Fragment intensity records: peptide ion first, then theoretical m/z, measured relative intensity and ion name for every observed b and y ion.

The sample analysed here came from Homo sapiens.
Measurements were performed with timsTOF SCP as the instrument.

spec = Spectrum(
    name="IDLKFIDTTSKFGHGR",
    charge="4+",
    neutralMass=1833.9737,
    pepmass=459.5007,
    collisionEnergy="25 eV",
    mass_to_charge=np.array([351.1957,426.2208,495.7594,573.2892,609.8149,683.3491,701.3842,788.4162,1105.5385]),
    abundance=np.array([77,30,70,43,79,100,37,25,30]),
    assignment=["y6++","y4","y9++","y5","y11++","y12++","y6","y7","y10"]
)

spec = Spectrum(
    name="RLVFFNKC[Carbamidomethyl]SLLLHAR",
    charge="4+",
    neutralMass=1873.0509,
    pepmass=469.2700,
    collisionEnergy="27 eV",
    mass_to_charge=np.array([246.1561,270.1924,332.2025,361.7372,369.2609,383.2150,453.2714,496.2990,516.3293,609.3831,663.3977,722.4672,777.4406,809.4992,969.5298]),
    abundance=np.array([51,60,63,67,100,25,93,100,88,99,53,88,87,10,10]),
    assignment=["y2","b2","b5++","y6++","b3","y3","b7++","y4","b4","y5","b5","y6","b6","y7","y8"]
)

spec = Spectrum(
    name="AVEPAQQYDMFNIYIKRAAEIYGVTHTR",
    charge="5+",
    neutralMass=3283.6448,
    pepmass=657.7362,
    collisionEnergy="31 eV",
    mass_to_charge=np.array([276.1666,300.1554,335.6852,397.2082,413.2256,468.2453,473.7589,514.2732,596.3038,613.3416,670.3631,687.3679,724.3624,807.9573,889.4890]),
    abundance=np.array([30,37,51,61,54,54,38,100,38,73,9,59,19,42,66]),
    assignment=["y2","b3","y6++","b4","y3","b5","y8++","y4","b6","y5","y6","y12++","b7","y14++","y15++"]
)